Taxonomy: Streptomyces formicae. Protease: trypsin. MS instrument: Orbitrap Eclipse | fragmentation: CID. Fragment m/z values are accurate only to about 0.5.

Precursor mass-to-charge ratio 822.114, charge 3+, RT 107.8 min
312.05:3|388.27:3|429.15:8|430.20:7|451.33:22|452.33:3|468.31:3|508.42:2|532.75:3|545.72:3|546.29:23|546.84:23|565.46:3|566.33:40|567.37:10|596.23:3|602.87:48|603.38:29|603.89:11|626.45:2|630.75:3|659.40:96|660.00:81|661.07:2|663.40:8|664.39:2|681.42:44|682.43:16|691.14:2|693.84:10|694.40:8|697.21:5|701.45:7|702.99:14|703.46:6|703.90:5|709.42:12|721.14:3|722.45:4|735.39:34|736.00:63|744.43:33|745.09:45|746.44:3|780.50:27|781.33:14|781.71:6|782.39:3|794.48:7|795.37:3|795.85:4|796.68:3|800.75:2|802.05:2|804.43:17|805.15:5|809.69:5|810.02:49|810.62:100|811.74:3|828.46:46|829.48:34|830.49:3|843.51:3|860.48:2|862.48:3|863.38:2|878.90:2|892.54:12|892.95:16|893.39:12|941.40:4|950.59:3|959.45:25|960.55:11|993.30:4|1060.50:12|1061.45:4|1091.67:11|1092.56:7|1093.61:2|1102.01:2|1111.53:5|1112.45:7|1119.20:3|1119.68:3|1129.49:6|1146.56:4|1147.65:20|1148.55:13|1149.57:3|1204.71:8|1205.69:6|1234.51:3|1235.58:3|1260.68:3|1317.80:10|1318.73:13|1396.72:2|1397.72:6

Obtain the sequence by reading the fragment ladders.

With a charge of 3+, the precursor at m/z 822.114 amounts to 2463.320 Da as a neutral molecule.

y-ion series, C-terminus onward, starting at 19.018 (water plus a proton):
y1 451.33: +432.31 = K(+304.21)
y2 566.33: +115.00 = D
y3 681.42: +115.09 = D
y4 828.46: +147.04 = F
y5 959.45: +130.99 = M
y6 1060.50: +101.05 = T
y7 1147.65: +87.15 = S
y8 1260.68: +113.03 = L/I
From the last y ion to the intact peptide (MH+): 1203.65 = a gap that this step does not resolve

The b ions, taken from the N-terminus, build up from a proton (1.007):
b1 468.31: +467.30 = Y with the terminal +304.21
b ion 709.42: +241.11 = a gap, perhaps L/I + Q
b ion 780.50: +71.08 = A
b ion 1091.67: +311.17 = a gap that this step does not resolve
b ion 1204.71: +113.04 = L/I
b ion 1317.80: +113.09 = L/I

From these steps alone: [+304.2071]-Y{241.11}A{311.17}LLSTMFDDK[+304.2071]. L = Leu or Ile.

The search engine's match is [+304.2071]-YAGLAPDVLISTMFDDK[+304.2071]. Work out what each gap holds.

241.11 = AGL (calculated 241.143)
311.17 = PDV (calculated 311.148)
Peptide mass: 2463.322 Da (calculated).

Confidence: confident
Peak identities: y1 (451.33), y1 isotope (452.33), b1 (468.31), b8(2+) (546.29), y2 (566.33), y2 isotope (567.37), b9(2+) (602.87), b10(2+) (659.40), y3-18 (663.40), y3 (681.42), y3 isotope (682.43), b11-18(2+) (693.84), b11(2+) (702.99), b4 (709.42), b12-18(2+) (744.43), b5 (780.50), b5 isotope (781.33), y11(2+) (794.48), b13-18(2+) (810.02), y4 (828.46), b14(2+) (892.95), y5 (959.45), y5 isotope (960.55), y6 (1060.50), y6 isotope (1061.45), b8 (1091.67), b8 isotope (1092.56), y7 (1147.65), y7 isotope (1148.55), b9 (1204.71), b9 isotope (1205.69), y8 (1260.68), b10 (1317.80)